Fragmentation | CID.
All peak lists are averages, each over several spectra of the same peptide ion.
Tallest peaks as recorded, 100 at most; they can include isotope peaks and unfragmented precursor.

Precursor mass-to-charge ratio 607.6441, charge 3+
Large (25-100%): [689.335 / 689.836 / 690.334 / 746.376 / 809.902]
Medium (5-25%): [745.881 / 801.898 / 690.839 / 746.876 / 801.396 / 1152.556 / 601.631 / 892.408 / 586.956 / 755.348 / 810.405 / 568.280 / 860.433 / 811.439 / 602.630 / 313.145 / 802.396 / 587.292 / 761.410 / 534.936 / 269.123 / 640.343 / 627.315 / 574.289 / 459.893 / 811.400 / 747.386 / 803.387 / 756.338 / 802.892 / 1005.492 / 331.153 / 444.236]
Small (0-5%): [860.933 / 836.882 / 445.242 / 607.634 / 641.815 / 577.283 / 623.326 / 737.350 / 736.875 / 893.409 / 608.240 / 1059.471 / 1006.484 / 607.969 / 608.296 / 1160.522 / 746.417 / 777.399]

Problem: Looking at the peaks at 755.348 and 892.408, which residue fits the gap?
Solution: Difference 137.060, in line with histidine (H) (residue mass 137.059).

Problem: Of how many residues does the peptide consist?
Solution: 16 residues long.

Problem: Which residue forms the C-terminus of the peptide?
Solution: Residue: lysine (K).

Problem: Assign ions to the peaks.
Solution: y_7+ at 755.348 | y_8+ at 892.408 | y_9+ at 1005.492 | y_10+ at 1152.556 | y_12++ at 689.335 | y_13++ at 745.881 | y_14++ at 809.902 | y_15++ at 860.433 | b_3+ at 331.153 | b_4+ at 444.236 | b_11++ at 641.815 | y_7-H2O+ at 737.350 | y_10-NH3++ at 568.280 | y_13-H2O++ at 736.875 | y_14-NH3++ at 801.396 | b_3-H2O+ at 313.145 | precursor-H2O+++ at 601.631 | precursor+++ at 607.634 | PQFLH internal at 623.326 | precursor+++ iso1 at 607.969 | precursor+++ iso2 at 608.296 | y_12++ iso1 at 689.836 | y_12++ iso2 at 690.334 | y_12++ iso3 at 690.839 | y_14-NH3++ iso1 at 801.898 | y_14-NH3++ iso2 at 802.396 | y_14-NH3++ iso3 at 802.892 | y_14++ iso1 at 810.405 | y_15++ iso1 at 860.933 | y_8+ iso1 at 893.409 | y_9+ iso1 at 1006.484

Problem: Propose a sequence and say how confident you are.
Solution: TTQIPQFLHESGYTAK
Confidence: confident
Lower-ranked matches: n/a

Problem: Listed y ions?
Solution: y7, y8, y9, y10, y12, y13, y14 and y15.

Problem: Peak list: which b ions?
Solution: b3, b4 and b11.